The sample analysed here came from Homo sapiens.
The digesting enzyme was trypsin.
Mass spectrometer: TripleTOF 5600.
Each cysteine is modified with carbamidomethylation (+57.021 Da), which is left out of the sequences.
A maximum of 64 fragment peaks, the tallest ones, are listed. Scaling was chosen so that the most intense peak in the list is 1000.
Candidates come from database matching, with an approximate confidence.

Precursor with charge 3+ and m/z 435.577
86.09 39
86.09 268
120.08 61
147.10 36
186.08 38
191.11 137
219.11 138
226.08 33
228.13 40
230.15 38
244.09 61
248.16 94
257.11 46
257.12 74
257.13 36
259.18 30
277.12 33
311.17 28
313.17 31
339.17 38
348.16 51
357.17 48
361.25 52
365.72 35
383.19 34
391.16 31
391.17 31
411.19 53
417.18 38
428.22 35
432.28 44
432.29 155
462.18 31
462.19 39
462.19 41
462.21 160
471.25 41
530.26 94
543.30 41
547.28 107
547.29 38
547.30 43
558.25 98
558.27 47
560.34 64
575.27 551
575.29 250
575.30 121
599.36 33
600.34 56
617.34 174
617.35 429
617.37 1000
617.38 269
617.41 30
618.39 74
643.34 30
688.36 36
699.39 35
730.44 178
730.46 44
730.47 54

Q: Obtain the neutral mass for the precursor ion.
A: It comes to 1303.709 Da, via (m/z − 1.00728) × 3.

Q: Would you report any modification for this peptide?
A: No, nothing to report.

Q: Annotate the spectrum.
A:
a2: 191.11
b2: 219.11
int(EN-H2O): 226.08
int(NL): 228.13
y2-H2O: 230.15
int(EN): 244.09
y2: 248.16
int(GQA): 257.13
int(FE): 277.12
int(ENL-H2O): 339.17
b3: 348.16
int(ENL): 357.17
y3: 361.25
y7^2: 365.72
int(FEN): 391.16
y4: 432.29
b4: 462.19
y5-NH3: 543.30
a5: 547.28
b5-NH3: 558.25
y5: 560.34
b5: 575.29
y6-H2O: 599.36
y6-NH3: 600.34
y11^2: 617.35
y6: 617.37
b6: 688.36
y7: 730.44

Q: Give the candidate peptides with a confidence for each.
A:
1) AFENLLGQALTK (firm, 99%)

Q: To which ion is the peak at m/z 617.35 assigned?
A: Ion y11^2 is the peak at m/z 617.35: the last 11 residues (FENLLGQALTK), charge 2+.

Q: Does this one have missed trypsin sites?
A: Missed cleavages: none.

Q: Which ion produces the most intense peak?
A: m/z 617.37 = y6; the last 6 residues (GQALTK), charge 1+.